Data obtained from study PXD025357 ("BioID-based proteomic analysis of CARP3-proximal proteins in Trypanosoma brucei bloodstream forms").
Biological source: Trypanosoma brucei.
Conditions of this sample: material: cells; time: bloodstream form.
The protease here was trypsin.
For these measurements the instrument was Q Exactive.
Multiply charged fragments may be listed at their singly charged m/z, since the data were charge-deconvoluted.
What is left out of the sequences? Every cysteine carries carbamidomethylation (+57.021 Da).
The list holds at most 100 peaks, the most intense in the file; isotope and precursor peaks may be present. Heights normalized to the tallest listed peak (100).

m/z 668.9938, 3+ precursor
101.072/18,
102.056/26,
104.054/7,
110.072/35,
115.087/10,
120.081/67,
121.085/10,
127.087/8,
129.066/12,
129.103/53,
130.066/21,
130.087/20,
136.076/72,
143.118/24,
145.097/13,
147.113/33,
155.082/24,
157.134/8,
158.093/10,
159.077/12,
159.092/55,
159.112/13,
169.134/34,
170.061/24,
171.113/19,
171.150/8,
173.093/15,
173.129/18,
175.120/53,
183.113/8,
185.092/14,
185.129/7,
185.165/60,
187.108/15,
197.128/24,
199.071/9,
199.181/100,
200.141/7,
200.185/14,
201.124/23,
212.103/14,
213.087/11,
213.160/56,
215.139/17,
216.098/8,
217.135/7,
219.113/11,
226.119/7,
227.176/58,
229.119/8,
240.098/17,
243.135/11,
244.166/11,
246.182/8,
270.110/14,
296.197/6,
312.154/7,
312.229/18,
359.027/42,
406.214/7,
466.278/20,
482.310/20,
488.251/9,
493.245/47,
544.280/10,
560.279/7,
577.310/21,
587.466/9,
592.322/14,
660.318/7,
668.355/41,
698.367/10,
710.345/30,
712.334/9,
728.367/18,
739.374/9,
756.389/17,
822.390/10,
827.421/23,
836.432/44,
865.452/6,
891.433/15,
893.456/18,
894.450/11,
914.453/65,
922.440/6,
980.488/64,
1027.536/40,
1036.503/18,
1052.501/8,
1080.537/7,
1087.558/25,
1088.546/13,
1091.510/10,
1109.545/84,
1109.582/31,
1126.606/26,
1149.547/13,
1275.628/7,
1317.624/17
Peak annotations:
mz,ion
147.113,y1 +K
466.278,y3 +YR
728.367,y5 +FD
891.433,y6 +Y
1087.558,y8 +PV
544.280,y8++
1275.628,y10 +ST
173.093,b2 +AT
129.103,y1-H2O
130.087,y1-NH3
155.082,b2-H2O
270.110,b3-H2O
712.334,b7-H2O
145.097,a2
104.054,immonium M
120.081,immonium F
136.076,immonium Y
121.085,immonium F M+1
Putative peptide: ATDPVVM(+15.99)STPVYFDYRK, strong, 90%
Mods: oxidation on M7
Elemental formula: C91H137N21O28S
Theoretical neutral mass: 2003.9663 Da
Bonds covered: 7 of 16
Protein's organism: Trypanosoma brucei